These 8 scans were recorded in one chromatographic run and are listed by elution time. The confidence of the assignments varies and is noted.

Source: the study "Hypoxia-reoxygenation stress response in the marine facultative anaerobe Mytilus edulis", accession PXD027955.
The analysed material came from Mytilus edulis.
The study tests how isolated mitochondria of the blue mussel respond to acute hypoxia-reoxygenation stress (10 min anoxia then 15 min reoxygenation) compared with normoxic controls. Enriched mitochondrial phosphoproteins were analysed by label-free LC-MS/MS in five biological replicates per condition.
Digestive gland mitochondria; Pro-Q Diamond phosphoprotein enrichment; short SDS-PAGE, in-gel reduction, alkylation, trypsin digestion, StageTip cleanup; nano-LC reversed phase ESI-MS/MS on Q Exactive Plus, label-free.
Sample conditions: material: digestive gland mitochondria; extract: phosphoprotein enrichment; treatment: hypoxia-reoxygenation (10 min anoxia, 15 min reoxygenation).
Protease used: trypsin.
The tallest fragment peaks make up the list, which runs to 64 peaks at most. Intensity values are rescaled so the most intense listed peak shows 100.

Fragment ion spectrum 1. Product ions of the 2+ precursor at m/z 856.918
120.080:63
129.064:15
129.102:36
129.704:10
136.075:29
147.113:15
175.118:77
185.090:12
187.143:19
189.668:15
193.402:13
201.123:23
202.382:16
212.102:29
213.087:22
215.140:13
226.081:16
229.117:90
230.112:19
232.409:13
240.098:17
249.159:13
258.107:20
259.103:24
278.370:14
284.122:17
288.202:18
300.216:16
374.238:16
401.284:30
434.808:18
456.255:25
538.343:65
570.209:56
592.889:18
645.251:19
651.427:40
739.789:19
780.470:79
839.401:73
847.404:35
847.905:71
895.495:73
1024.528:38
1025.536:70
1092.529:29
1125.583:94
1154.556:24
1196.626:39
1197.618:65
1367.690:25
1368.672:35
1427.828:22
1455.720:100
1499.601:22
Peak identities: y(1) 175.118; y(2) 288.202; y(3) 401.284; y(4) 538.343; y(5) 651.427; y(6) 780.470; y(7) 895.495; y(8) 1024.528; y(9) 1125.583; y(10) 1196.626; y(12) 1367.690; b(2) 258.107; b(2)-H2O 240.098; b(6)-NH3 570.209; a(2) 230.112; parent-H2O++ 847.404; parent-NH3++ 847.905; int SGN 259.103; y(8) isotope 1025.536
Rank 1: QESGNATEDELHLLR as its M+1 isotope [95%]
Modified residues: none
Elemental formula: C70H114N22O28
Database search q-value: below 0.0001
Protein match: Acyl-CoA dehydrogenase family member 11 (MEDL_67430, A0A8S3VH60)

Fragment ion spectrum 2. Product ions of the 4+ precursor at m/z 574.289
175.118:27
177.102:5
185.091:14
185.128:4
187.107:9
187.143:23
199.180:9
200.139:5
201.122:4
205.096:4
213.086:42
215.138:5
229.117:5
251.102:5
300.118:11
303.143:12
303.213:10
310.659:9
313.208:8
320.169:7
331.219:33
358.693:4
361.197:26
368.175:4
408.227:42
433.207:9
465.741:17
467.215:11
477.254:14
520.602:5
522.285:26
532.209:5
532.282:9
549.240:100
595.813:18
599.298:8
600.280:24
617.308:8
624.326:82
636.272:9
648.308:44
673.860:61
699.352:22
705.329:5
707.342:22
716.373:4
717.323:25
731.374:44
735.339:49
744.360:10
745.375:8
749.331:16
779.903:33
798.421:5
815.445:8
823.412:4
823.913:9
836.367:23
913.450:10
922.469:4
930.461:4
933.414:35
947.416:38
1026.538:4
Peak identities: y(1) 175.118; y(2) 331.219; y(5) 617.308; y(6) 716.373; y(6)++ 358.693; y(7) 815.445; y(7)++ 408.227; y(8)++ 465.741; y(9)++ 522.285; y(10)++ 595.813; y(11)++ 624.326; y(12)++ 673.860; y(13)++ 731.374; y(14)++ 779.903; y(15)++ 823.412; b(2) 320.169; b(4) 549.240; b(5) 648.308; b(6) 735.339; b(6)++ 368.175; b(8) 947.416; y(2)-H2O 313.208; y(5)-H2O 599.298; y(5)-NH3 600.280; y(6)-NH3 699.352; y(7)-NH3 798.421; y(8)-NH3 913.450; y(9)-NH3 1026.538; b(2)-NH3 303.143; b(4)-NH3 532.209; b(6)-H2O 717.323; a(6) 707.342; int GF-CO 177.102; int SP 185.091; int VS 187.107; int LD-CO 201.122; int GF 205.096; int PD 213.086; int LD 229.117; int SPD 300.118; int GFLD 433.207; y(15)++ isotope 823.913
Rank 1: YRNDVSPDVGFLDVVGNDRR as its M+1 isotope [99%]
Modified residues: none
Elemental formula: C98H153N31O33
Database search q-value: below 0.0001
Protein match: Golgi resident protein GCP60 (MEDL_14066, A0A8S3QX20)

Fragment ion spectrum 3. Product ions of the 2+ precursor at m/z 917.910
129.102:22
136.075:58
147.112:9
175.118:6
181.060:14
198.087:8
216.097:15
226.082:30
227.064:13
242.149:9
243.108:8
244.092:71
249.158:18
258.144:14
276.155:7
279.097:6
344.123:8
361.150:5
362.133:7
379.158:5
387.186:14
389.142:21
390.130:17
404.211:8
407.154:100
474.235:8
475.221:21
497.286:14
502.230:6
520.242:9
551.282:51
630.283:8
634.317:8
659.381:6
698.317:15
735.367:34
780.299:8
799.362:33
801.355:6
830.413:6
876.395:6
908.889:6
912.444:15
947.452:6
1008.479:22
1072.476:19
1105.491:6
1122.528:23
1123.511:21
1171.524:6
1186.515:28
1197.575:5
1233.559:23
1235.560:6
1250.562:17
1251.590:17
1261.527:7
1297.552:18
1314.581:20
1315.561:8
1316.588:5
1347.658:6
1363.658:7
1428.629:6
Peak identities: y(1) 147.112; y(2) 276.155; y(3) 404.211; y(4) 551.282; y(5) 698.317; y(6) 799.362; y(7) 912.444; y(8) 1072.476; y(9) 1186.515; y(10) 1314.581; b(2) 244.092; b(3) 407.154; b(4) 520.242; y(1)-H2O 129.102; y(2)-H2O 258.144; y(3)-NH3 387.186; y(5)-CH4SO 634.317; y(6)-CH4SO 735.367; y(8)-CH4SO 1008.479; y(9)-CH4SO 1122.528; y(10)-NH3 1297.552; y(11)-CH4SO 1363.658; b(2)-H2O 226.082; b(2)-NH3 227.064; b(3)-H2O 389.142; b(3)-NH3 390.130; b(4)-H2O 502.230; b(5)-H2O 630.283; a(2) 216.097; a(3) 379.158; parent-NH3++ 908.889; int IQ 242.149; int QN 243.108; int DY 279.097; imm(Y) 136.075
Rank 1: QDYIQNC(+57.02)ITM(+15.99)FQEK as its M+1 isotope [99%]
Modified residues: carbamidomethylation on C7 and oxidation on M10
Elemental formula: C78H120N20O27S2
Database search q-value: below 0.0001

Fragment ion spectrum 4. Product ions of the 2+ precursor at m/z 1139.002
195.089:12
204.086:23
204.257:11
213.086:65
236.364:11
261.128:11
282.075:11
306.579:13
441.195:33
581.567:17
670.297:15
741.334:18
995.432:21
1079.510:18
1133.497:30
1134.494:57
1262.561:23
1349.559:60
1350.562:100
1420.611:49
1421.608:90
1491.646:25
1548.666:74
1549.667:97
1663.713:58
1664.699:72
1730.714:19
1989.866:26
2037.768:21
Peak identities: y(5) 670.297; y(6) 741.334; y(9) 1133.497; y(10) 1262.561; y(11) 1349.559; y(12) 1420.611; y(13) 1491.646; y(14) 1548.666; y(15) 1663.713; int PDLD 441.195; y(9) isotope 1134.494; y(11) isotope 1350.562; y(12) isotope 1421.608; y(14) isotope 1549.667
Rank 1: WTPDLDGAASEYTQAATC(+57.02)YR as its M+1 isotope [90%]
Modified residues: carbamidomethylation on C18
Elemental formula: C98H142N26O35S
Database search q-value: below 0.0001
Protein match: Gamma-soluble NSF attachment protein (MEDL_6358, A0A8S3QAW8)

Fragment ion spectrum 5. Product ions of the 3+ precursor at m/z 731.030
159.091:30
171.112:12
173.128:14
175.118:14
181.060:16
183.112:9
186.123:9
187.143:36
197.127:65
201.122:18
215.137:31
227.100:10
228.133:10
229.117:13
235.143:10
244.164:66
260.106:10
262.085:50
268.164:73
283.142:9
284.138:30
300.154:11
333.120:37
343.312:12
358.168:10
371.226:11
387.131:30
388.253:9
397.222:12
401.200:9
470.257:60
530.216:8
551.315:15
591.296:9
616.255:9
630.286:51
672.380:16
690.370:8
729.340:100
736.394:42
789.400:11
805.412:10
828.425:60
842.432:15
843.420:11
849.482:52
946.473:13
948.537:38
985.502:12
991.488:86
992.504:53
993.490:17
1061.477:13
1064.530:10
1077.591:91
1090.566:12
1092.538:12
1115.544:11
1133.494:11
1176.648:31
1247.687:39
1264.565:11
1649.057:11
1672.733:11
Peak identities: y(2) 244.164; y(4) 470.257; y(5) 630.286; y(7) 828.425; y(8) 991.488; y(9) 1090.566; b(2) 262.085; b(3) 333.120; b(5) 616.255; b(6) 729.340; b(7) 842.432; int GSNV 358.168; int IIGS 371.226; int C(+57.02)PE 387.131; int PWI 397.222; imm(W) 159.091
Rank 1: NM(+15.99)APWIIGSNVYVVC(+57.02)PEPK as its M+1 isotope [98%]
Modified residues: oxidation on M2 and carbamidomethylation on C15
Elemental formula: C99H152N24O28S2
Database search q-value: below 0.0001

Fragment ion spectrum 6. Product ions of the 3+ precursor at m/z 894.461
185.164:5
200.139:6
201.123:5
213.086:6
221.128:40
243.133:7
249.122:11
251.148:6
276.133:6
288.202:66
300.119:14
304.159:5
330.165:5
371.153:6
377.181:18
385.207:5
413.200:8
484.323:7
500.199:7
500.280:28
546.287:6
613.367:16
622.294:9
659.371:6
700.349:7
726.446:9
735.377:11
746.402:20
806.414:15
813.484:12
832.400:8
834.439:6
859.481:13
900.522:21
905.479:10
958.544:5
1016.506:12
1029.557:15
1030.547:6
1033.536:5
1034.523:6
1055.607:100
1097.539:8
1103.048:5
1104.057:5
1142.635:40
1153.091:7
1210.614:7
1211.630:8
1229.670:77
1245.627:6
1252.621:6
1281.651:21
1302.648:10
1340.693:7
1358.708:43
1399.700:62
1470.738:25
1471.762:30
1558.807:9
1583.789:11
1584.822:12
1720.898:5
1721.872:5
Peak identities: y(2) 288.202; y(4) 500.280; y(5) 613.367; y(6) 726.446; y(7) 813.484; y(8) 900.522; y(9) 1029.557; y(11) 1245.627; y(12) 1302.648; y(13) 1399.700; y(13)++ 700.349; y(14) 1470.738; y(16) 1720.898; y(21)++ 1103.048; b(2) 249.122; b(3) 377.181; b(10) 1097.539; b(11) 1210.614; b(12) 1281.651; a(2) 221.128; int SI 201.123; int PD 213.086; int HL 251.148; int FQ 276.133; int PGSE 371.153; int PGSEE 500.199
Rank 1: TFQVGDAIQHLAPGSEESSILPDLR as its M+1 isotope [99%]
Modified residues: none
Elemental formula: C117H186N32O40
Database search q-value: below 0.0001
Protein match: SULT1 (MEDL_35039, A0A8S3SUC5)

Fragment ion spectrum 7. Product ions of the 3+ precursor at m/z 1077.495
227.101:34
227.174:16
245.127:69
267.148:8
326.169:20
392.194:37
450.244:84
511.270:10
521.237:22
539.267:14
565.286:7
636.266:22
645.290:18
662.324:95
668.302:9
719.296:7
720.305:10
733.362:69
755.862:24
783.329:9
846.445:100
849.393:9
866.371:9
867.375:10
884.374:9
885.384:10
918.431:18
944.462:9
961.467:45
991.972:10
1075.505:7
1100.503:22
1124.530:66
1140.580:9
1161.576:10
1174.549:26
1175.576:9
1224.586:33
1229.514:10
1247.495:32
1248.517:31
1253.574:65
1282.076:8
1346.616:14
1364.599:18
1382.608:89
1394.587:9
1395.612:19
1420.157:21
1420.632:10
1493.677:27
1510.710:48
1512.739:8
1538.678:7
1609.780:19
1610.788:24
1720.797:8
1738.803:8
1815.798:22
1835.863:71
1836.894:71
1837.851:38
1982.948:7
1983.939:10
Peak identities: y(3) 450.244; y(5) 662.324; y(6) 733.362; y(7) 846.445; y(8) 961.467; y(9) 1124.530; y(10) 1253.574; y(11) 1382.608; y(12) 1510.710; y(12)++ 755.862; y(13) 1609.780; y(14) 1738.803; y(15) 1835.863; y(15)++ 918.431; y(16) 1982.948; y(16)++ 991.972; b(2) 245.127; b(3) 392.194; b(4) 539.267; b(5) 668.302; b(6) 783.329; b(7) 884.374; b(10) 1247.495; b(11) 1394.587; y(5)-NH3 645.290; y(11)-H2O 1364.599; y(12)-NH3 1493.677; y(14)-H2O 1720.797; b(7)-H2O 866.371; b(10)-H2O 1229.514; a(4) 511.270; int PE 227.101; int PEV 326.169; int PFFE 521.237; int PFFED 636.266; b(7)-H2O isotope 867.375; b(7) isotope 885.384; y(13) isotope 1610.788; y(16) isotope 1983.939
Rank 1: FPFFEDTFSEFPEVKEEYDLAPDFQR as its M+1 isotope [99%]
Modified residues: none
Elemental formula: C153H205N31O47
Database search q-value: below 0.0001
Protein match: AMP deaminase 2 (MEDL_34808, A0A8S3SWV5)

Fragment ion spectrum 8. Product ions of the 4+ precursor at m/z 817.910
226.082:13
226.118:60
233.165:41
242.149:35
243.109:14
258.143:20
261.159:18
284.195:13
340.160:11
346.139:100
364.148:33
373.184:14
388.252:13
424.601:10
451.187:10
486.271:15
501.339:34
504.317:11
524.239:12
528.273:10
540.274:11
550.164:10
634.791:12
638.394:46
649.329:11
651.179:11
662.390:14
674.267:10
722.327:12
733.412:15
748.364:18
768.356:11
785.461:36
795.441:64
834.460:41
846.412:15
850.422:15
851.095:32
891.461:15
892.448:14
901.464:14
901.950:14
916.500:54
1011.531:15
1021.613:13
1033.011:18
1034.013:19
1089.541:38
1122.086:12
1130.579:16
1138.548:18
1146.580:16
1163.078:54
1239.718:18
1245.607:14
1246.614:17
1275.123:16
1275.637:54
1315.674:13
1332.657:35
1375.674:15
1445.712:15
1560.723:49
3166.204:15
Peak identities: y(3) 388.252; y(4) 501.339; y(5) 638.394; y(6) 785.461; y(7) 916.500; y(13) 1560.723; y(21)++ 1275.123; y(21)+++ 850.422; b(3) 364.148; y(2)-NH3 258.143; y(15)-H2O++ 892.448; b(3)-H2O 346.139; int QNP 340.160; int PQF 373.184; int PQFL 486.271; int PQFLFD 748.364
Rank 1: DTFLQNPQFLFDIKDAEDDVMFHLLQK as its M+1 isotope [80%]; alternatively DTFLQN(+0.98)PQFLFDIKDAEDDVMFHLLQK [10%]
Protein match: CAPN5 (MEDL_49413, A0A8S3U057)